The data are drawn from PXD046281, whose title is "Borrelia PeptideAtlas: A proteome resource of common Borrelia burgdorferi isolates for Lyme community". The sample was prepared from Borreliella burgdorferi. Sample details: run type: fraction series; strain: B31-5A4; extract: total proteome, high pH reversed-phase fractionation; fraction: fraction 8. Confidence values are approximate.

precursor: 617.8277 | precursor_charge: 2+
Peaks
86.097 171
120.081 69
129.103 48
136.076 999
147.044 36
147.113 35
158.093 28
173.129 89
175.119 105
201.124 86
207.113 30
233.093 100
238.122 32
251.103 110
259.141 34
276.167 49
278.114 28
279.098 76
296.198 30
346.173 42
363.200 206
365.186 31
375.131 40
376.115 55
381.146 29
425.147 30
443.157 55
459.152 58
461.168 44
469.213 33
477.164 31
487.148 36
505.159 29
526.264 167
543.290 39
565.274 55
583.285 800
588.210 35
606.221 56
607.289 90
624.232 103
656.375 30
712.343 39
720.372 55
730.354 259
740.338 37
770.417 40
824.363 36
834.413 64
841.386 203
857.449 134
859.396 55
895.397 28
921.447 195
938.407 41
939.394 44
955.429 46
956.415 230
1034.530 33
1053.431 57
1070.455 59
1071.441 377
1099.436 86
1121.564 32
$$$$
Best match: not identified